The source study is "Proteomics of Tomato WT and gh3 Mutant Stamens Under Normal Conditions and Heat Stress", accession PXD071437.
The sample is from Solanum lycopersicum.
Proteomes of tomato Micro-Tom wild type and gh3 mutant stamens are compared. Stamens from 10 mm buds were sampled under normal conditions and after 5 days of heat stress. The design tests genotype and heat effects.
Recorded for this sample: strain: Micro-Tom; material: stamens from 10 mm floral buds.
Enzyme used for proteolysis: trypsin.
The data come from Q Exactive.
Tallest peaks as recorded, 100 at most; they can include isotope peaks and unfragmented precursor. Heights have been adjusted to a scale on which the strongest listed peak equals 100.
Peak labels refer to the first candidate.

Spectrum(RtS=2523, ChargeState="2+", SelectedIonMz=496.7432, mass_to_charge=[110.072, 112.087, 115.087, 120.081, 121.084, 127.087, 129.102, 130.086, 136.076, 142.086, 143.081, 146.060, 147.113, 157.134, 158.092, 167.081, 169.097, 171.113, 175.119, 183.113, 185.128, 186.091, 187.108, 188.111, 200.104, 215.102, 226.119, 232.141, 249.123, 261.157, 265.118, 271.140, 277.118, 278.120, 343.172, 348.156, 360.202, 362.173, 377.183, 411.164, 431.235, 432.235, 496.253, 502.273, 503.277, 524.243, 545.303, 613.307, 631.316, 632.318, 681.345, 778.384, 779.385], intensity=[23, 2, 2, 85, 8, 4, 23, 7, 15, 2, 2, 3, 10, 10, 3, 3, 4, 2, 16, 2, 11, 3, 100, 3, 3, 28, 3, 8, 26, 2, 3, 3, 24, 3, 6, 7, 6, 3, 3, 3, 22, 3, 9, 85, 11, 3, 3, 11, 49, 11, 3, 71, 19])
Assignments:
y(1) 175.119
y(2) 232.141
y(3) 360.202
y(4) 431.235
y(5) 502.273
y(6) 631.316
y(7) 778.384
b(2) 215.102
b(3) 362.173
y(1)-NH3 158.092
y(3)-NH3 343.172
y(6)-H2O 613.307
a(2) 187.108
internal AA-CO 115.087
internal AA 143.081
internal AQ 200.104
internal FE-CO 249.123
internal AAQ 271.140
internal FE 277.118
internal FEA 348.156
immonium R-NH3 112.087
immonium F 120.081
immonium F 13C 121.084
a(2) 13C 188.111
internal FE 13C 278.120
y(4) 13C 432.235
y(5) 13C 503.277
y(6) 13C 632.318
y(7) 13C 779.385
Leading candidate: DVFEAAQGR
Estimated probability: 99%
Mods: none
Molecular formula: C42H65N13O15
Calculated monoisotopic mass: 991.4723 Da
Backbone bonds with an ion: 7 of 8
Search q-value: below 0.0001
From protein: D-3-phosphoglycerate dehydrogenase (LOC101266918, A0A3Q7FY03)
Taxon: Solanum lycopersicum
Precursor neutral mass: 991.472 Da
Stretches of unproven order: D1-V2